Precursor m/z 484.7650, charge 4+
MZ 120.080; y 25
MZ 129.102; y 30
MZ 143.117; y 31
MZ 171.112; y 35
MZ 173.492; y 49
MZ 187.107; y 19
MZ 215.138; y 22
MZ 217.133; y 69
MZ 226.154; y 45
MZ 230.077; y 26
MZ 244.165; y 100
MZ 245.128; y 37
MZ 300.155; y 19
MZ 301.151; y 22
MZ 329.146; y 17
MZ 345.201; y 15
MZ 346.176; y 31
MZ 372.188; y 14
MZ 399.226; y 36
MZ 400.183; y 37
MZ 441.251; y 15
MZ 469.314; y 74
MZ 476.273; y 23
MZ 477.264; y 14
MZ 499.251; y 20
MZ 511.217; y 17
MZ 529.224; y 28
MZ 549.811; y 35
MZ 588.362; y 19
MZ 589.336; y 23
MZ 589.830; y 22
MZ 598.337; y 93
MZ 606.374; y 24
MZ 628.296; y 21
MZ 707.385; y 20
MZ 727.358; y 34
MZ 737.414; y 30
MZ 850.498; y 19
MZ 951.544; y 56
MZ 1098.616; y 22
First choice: GGDVAVELPFTLMHPKPK
Estimated confidence: almost certain, 99%
Alternative assignments: none
Elemental formula: C89H142N22O24S | Calculated mass: 1935.0288 Da | Error: +1.1 ppm | Matched intensity: 83% | Cleavages seen: 13 of 17 | Protein: Isoform 1B of Beta-arrestin-1 (Arrb1, Q8BWG8-2) | Residues: 332-349 | Order not fixed by the main ion series: G1-D3, P15-K16, P17-K18
Fragment annotation: 120.08: imm. F; 129.10: y1-H2O; 143.12: int. VA-CO; 171.11: int. VA; 215.14: int. TL; 217.13: int. PF-CO; 226.15: y2-H2O; 230.08: b3; 244.17: y2; 245.13: int. PF; 300.16: int. AVE; 301.15: a4; 329.15: b4; 346.18: int. PFT; 372.19: a5; 399.23: y10^3+; 400.18: b5; 469.31: y4; 476.27: y8^2+; 499.25: b6; 549.81: y9^2+; 589.83: y10-NH3^2+; 598.34: y10^2+; 606.37: y5; 628.30: b7; 727.36: int. PFTLMH; 737.41: y6; 850.50: y7; 951.54: y8; 1098.62: y9

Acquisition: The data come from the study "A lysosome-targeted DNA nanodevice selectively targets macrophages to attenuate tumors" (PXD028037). The sample under study is from Mus musculus. Enzyme: trypsin. Mass spectrometer Orbitrap Fusion Lumos, fragmentation HCD.